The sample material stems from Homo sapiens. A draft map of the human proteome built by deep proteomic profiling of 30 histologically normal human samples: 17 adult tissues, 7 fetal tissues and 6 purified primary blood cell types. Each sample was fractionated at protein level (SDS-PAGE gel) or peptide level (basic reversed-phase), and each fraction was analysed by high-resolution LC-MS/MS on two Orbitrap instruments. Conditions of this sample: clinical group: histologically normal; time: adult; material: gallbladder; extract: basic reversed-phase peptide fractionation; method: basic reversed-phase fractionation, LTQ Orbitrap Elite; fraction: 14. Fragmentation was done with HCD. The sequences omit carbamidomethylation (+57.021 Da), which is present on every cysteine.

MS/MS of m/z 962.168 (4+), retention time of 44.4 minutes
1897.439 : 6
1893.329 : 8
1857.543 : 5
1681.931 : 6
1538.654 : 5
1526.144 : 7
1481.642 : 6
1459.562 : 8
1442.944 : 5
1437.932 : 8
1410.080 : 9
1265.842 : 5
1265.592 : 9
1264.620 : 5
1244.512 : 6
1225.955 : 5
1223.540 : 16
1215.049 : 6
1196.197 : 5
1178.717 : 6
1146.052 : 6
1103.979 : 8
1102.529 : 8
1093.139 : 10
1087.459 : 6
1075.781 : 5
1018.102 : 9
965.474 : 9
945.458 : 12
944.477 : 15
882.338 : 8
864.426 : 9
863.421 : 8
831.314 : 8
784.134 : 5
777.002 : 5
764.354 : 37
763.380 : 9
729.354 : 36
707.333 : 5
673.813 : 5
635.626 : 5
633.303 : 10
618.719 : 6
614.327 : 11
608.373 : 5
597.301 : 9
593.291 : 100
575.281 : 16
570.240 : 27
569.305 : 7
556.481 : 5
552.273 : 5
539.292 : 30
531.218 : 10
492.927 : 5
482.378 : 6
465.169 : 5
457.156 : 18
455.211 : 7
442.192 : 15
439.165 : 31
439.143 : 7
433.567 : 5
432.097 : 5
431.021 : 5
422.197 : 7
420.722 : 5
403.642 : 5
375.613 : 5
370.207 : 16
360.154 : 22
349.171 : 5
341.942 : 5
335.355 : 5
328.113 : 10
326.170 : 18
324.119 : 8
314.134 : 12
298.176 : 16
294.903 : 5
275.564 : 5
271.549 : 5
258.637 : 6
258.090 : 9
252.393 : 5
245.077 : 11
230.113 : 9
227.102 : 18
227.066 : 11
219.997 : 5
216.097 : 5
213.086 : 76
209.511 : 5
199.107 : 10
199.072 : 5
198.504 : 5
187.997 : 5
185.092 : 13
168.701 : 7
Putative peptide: EDPDIPESQMEEPAAHDTEATATDYHTTSHPGTHK, high, 90%
PTMs: none | Elemental formula: C160H237N45O64S | Matched intensity: 20% | Protein match: Band 3 anion transport protein (SLC4A1, P02730) | Observed mass: 3844.643 Da | Residues whose order the peaks leave open: E1-D2, P3-D4, P6-E12, P13-A15, H16-A22, T23-D24, S29-H30, P31-K35
Peak assignments:
* 227.066 = b2-H2O
* 245.077 = b2
* 314.134 = a3
* 324.119 = b3-H2O
* 439.143 = b4-H2O
* 457.156 = b4
* 539.292 = y5
* 570.240 = b5
* 633.303 = y11++
* 763.380 = y7
* 864.426 = y8
* 965.474 = y9
* 1102.529 = y10
* 1103.979 = y20++
* 1215.049 = y23-NH3++
* 1223.540 = y23++
* 1265.592 = y11
* 1481.642 = y13